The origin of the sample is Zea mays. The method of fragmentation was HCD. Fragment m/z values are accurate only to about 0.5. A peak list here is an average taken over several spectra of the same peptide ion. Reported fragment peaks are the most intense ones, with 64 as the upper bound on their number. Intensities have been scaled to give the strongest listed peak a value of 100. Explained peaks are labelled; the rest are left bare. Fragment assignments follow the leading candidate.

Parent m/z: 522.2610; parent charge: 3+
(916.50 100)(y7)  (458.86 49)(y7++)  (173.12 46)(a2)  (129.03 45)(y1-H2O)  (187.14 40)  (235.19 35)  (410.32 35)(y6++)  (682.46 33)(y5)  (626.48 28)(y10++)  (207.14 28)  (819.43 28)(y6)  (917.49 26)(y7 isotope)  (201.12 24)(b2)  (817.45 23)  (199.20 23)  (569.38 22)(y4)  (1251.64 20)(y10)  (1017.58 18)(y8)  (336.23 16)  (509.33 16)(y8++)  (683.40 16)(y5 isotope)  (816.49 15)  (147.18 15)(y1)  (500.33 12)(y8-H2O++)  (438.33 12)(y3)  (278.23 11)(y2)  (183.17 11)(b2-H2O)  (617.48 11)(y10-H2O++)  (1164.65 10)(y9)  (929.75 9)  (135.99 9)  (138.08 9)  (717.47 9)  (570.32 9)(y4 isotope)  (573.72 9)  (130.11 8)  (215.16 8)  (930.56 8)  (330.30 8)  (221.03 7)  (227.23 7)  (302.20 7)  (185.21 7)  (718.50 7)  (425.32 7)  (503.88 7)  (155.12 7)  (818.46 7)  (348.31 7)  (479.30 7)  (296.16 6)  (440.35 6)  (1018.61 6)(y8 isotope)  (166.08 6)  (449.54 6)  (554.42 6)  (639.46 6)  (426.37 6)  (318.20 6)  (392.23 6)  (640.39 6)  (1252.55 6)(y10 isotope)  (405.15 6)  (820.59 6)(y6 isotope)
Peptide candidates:
1. VTISFTPHLMC[Carbamidomethyl]MK [very high]
Modifications: carbamidomethylation on C11 | Elemental formula: C69H113N17O18S3 | Calculated monoisotopic mass: 1563.7612 Da | Intensity explained: 60% | Bonds covered: 11 of 12 | Stretches of unproven order: V1-T2